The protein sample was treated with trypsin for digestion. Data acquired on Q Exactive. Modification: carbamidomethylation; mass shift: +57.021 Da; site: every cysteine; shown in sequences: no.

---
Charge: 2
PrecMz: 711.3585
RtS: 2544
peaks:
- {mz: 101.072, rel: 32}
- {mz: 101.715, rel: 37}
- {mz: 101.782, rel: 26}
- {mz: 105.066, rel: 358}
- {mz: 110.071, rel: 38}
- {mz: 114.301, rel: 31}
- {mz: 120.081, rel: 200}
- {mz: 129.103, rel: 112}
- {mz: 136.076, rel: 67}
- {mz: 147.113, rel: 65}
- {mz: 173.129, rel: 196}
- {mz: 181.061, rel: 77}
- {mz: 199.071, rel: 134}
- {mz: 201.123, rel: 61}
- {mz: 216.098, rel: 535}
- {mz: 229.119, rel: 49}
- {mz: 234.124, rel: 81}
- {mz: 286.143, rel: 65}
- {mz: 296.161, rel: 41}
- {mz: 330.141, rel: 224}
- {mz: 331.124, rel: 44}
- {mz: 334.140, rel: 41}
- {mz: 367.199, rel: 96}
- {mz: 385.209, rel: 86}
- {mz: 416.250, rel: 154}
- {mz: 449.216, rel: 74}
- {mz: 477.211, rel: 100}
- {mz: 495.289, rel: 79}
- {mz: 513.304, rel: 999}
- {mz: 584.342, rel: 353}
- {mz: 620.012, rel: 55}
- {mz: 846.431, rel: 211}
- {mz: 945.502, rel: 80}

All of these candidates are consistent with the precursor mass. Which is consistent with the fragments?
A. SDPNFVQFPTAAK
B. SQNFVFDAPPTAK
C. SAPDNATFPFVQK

It's B: SQNFVFDAPPTAK. Matched b and y ion counts: 1 for A, 9 for B and 1 for C.

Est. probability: 99%
Ions assigned: y5 at 513.304; b2 at 216.098; y6 at 584.342; b3 at 330.141; y8 at 846.431; F immonium at 120.081; y4 at 416.250; b2-NH3 at 199.071; y1-H2O at 129.103; b4 at 477.211; internal APPT at 367.199; y9 at 945.502; y5-H2O at 495.289; a4 at 449.216; y1 at 147.113; y2-NH3 at 201.123; internal PPT at 296.161; internal FDA at 334.140; Q immonium at 101.072